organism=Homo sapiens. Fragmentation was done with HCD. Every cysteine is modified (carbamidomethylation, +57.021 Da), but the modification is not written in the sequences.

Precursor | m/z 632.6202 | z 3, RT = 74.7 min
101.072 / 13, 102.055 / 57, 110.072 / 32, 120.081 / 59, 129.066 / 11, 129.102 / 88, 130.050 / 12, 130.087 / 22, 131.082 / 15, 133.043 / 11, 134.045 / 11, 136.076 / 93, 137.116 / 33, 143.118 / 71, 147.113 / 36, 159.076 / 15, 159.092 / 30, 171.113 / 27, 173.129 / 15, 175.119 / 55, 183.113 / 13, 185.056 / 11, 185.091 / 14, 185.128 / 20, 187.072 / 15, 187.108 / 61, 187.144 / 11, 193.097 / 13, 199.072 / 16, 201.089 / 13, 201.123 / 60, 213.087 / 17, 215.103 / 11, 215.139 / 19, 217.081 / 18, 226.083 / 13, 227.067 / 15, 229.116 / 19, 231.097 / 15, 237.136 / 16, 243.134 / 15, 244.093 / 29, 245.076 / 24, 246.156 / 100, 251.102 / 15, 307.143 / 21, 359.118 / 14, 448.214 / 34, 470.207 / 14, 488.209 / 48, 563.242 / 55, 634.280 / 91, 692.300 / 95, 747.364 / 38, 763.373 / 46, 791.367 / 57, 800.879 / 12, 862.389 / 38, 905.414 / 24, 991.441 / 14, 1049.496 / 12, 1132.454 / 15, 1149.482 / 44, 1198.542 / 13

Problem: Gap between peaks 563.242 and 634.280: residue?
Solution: With a residue mass of 71.037, alanine (A) matches the gap of 71.038.

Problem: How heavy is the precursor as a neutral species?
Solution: From (m/z − 1.00728) × 3 we get 1894.839 Da.

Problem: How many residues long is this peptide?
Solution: Length: 17 residues.

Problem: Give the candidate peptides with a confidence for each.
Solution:
- RSEDFGVNEDLADSDAR (very high)

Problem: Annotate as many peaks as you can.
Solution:
246.156,y_2
692.300,b_6
634.280,y_6
120.081,imm(F)
791.367,b_7
102.055,imm(E)
175.119,y_1
563.242,y_5
488.209,b_4
763.373,a_7
1149.482,b_10
747.364,y_7
862.389,y_8
448.214,y_4
905.414,b_8
1132.454,b_10-NH3
359.118,int NED
991.441,y_9